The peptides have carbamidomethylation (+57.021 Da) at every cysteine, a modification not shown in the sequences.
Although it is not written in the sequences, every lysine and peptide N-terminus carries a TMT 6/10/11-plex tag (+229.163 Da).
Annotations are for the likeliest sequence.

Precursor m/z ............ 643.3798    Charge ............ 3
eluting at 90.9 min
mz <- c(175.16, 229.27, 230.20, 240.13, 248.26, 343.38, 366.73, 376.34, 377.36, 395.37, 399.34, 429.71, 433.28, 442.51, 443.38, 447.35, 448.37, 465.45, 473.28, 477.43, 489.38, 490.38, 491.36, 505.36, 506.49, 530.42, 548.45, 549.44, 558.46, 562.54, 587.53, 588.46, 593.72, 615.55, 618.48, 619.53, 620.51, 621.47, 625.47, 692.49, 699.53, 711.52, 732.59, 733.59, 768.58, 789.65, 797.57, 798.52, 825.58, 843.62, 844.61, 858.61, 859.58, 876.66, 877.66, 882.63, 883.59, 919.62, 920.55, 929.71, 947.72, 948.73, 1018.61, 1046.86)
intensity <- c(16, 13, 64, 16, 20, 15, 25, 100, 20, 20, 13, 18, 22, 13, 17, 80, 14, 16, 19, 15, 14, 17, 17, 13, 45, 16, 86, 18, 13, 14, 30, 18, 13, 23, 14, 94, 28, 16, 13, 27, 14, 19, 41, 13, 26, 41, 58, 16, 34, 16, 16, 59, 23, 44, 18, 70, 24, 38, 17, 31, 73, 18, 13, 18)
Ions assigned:
y1: 376.34
y1 isotope: 377.36
y2: 447.35
y2 isotope: 448.37
b7-H2O²⁺: 465.45
b2: 506.49
y3-H2O: 530.42
y3: 548.45
y3 isotope: 549.44
b3: 619.53
b3 isotope: 620.51
y4: 711.52
b4: 732.59
b4 isotope: 733.59
y5: 768.58
b5: 789.65
y6: 825.58
b6-H2O: 858.61
b6-H2O isotope: 859.58
b6: 876.66
b6 isotope: 877.66
y7: 882.63
y7 isotope: 883.59
b7-H2O: 929.71
b7: 947.72
b7 isotope: 948.73
b8: 1046.86
Call: YLILGSAVGGGYTAK, 0.99
PTMs: only the fixed ones
Chemical formula: C84[13C]8H148N18[15N]2O24
Precursor mass error: -0.5 ppm
Matched intensity: 59%
Bond coverage: 13 of 14
Protein: Dynamin-like GTPase OPA1, mitochondrial (OPA1, O60313)
Position in protein: 102-116
Protein's organism: Homo sapiens

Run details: Organism: Homo sapiens. The proteins had been digested by trypsin. Recorded with HCD fragmentation (instrument: Orbitrap Fusion). Fragment tolerance: 0.5 m/z.